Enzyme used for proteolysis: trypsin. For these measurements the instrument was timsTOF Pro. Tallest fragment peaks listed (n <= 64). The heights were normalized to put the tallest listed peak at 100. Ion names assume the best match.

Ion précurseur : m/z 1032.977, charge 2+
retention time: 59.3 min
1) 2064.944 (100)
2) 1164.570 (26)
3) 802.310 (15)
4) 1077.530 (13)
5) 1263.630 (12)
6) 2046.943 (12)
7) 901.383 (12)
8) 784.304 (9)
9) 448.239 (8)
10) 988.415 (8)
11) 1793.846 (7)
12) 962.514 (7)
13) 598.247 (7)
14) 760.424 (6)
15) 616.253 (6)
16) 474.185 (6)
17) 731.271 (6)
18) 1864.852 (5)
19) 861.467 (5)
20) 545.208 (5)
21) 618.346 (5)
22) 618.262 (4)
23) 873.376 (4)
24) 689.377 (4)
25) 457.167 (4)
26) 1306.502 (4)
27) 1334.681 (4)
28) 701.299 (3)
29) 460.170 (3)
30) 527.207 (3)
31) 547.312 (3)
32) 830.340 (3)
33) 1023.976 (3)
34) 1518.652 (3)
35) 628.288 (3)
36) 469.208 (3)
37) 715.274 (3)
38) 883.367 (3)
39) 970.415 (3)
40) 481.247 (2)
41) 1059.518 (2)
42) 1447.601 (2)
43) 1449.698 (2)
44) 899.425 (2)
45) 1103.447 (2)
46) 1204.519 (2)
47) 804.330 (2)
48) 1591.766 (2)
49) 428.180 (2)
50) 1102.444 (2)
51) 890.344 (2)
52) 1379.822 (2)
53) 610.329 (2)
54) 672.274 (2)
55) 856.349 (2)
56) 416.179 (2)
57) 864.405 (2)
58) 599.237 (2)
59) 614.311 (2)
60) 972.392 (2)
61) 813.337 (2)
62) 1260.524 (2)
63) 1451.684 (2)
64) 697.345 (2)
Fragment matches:
448.239 y4
547.312 y5 +V
618.346 y6 +A
689.377 y7 +A
760.424 y8 +A
861.467 y9 +T
962.514 y10 +T
1077.530 y11 +D
1164.570 y12 +S
1263.630 y13 +V
1334.681 y14 +A
1449.698 y15 +D
1591.766 y17 +AA
1793.846 y19 +SD
1864.852 y20 +A
474.185 b5
616.253 b7 +AA
731.271 b8 +D
802.310 b9 +A
901.383 b10 +V
988.415 b11 +S
1103.447 b12 +D
1204.519 b13 +T
1447.601 b16 +TAA
1518.652 b17 +A
1059.518 y11-H2O
527.207 b6-H2O
598.247 b7-H2O
784.304 b9-H2O
883.367 b10-H2O
970.415 b11-H2O
1023.976 prec-H2O²⁺
2064.944 prec
Candidate: EAASDAADAVSDTTAAAVEATK
Match probability: 0.99
Could also be: nothing close
Molecular formula: C83H137N23O38
Calculated monoisotopic mass: 2063.9495 Da
Bond coverage: 15 of 21
Precursor neutral mass: 2063.939 Da